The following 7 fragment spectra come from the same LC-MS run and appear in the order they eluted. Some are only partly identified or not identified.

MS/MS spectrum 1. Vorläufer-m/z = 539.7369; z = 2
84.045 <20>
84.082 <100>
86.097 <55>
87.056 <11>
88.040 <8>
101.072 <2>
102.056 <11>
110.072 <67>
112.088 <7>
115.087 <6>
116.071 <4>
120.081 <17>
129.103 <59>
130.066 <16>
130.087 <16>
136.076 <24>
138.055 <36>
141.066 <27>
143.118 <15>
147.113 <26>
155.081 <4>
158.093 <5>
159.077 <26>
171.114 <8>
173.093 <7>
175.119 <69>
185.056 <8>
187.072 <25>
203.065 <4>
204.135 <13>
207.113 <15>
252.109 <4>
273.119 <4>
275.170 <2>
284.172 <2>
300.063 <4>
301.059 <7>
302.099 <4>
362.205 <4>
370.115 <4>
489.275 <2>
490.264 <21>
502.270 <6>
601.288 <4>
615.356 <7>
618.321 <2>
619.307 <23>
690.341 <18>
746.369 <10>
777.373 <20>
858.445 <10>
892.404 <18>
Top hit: ADDSAESIDR
Posterior probability: 98%
Theoretical neutral mass: 1077.4574 Da | Matched intensity: 38%
Marked peaks: 175.119 y1 +R | 490.264 y4 +SID | 619.307 y5 +E | 690.341 y6 +A | 777.373 y7 +S | 892.404 y8 +D | 187.072 b2 +AD | 302.099 b3 +D | 158.093 y1-NH3 | 273.119 y2-NH3 | 159.077 a2 | 84.045 Imm-E-H2O | 86.097 Imm-L/I | 88.040 Imm-D | 102.056 Imm-E | 112.088 Imm-R-NH3

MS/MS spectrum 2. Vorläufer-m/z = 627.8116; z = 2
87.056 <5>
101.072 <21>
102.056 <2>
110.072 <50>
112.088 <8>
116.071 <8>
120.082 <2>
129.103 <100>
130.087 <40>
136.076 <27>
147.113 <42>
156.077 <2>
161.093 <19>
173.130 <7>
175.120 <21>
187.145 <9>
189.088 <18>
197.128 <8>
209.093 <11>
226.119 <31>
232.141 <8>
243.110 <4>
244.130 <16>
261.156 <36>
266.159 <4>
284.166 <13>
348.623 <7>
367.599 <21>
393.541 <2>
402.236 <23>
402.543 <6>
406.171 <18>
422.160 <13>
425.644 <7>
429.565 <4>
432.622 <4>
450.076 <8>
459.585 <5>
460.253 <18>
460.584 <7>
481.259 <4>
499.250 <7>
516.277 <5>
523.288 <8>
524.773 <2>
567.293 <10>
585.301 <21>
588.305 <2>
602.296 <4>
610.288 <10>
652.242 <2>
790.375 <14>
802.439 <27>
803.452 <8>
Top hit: unknown

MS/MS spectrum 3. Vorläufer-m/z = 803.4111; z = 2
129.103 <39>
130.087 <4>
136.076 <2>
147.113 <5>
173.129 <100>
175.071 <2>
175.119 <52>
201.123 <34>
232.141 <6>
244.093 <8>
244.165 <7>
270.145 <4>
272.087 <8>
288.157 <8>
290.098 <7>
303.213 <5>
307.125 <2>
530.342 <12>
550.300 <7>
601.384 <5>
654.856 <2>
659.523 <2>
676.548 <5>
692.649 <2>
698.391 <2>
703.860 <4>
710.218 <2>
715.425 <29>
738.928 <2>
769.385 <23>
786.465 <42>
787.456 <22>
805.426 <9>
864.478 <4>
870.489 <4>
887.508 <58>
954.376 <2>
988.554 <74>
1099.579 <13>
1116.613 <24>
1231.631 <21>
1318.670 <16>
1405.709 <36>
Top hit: no reliable match

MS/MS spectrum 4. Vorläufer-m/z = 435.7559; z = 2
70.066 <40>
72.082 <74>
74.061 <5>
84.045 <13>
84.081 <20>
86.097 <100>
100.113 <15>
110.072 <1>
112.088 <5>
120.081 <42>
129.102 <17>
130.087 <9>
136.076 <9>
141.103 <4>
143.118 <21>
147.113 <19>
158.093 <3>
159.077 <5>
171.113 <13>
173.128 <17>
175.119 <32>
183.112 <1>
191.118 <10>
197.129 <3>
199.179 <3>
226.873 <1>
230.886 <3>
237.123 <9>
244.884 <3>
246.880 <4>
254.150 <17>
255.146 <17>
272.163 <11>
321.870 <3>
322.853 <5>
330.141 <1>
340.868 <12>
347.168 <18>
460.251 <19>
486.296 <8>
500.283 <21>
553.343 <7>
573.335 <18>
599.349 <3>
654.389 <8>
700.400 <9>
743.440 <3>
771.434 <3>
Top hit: no peptide assigned

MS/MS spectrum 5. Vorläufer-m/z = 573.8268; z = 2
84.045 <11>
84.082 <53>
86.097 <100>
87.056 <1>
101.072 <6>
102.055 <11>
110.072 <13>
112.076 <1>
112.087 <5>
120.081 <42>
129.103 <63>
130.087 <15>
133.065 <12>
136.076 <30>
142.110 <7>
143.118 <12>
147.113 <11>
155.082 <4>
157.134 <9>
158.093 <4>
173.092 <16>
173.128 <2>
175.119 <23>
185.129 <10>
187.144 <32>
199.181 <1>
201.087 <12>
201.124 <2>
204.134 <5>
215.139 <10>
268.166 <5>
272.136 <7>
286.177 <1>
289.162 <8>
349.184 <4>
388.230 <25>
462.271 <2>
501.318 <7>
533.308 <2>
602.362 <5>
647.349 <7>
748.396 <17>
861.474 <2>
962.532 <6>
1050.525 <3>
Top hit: no confident match

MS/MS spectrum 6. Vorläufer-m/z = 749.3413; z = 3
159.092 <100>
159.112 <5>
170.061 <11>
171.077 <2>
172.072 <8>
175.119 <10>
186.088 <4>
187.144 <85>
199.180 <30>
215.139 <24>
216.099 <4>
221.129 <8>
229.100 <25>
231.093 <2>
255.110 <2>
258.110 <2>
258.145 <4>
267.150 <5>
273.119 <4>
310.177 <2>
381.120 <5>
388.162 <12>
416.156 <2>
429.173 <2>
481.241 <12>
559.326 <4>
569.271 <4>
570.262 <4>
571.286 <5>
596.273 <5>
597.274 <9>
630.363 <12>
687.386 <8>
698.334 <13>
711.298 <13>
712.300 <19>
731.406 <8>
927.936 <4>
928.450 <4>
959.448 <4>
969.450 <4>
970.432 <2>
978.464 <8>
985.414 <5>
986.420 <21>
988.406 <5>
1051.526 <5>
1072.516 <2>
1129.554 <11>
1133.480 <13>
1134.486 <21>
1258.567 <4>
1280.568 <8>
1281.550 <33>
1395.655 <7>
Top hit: unknown

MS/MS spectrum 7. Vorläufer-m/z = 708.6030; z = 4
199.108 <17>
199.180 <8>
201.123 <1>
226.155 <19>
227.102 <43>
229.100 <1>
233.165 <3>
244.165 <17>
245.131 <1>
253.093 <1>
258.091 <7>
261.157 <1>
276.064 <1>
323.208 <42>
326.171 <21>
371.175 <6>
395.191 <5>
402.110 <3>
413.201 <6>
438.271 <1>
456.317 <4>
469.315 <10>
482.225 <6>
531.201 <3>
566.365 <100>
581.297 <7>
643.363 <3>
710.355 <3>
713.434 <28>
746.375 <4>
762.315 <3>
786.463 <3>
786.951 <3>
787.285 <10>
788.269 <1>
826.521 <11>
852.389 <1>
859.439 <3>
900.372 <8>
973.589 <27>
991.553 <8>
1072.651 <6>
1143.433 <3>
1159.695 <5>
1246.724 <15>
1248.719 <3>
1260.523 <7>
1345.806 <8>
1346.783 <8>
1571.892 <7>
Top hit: unknown

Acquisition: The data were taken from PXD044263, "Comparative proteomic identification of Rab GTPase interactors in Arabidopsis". This one is from Arabidopsis thaliana. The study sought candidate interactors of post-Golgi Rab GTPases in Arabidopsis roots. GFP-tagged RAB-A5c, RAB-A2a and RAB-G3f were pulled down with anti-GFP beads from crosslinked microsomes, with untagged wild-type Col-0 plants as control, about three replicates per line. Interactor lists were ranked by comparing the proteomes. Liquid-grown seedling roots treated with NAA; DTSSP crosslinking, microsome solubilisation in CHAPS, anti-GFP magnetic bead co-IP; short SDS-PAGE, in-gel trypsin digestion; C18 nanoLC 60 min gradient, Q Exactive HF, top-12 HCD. The sample: strain: Col-0; material: roots; treatment: naphthyl acetic acid; dose: 5 µM; time: 3 days after treatment (17 days growth); medium: 0.3x Murashige and Skoog, 1% sucrose, liquid; extract: anti-GFP co-immunoprecipitation of crosslinked microsomes. The protease used was trypsin.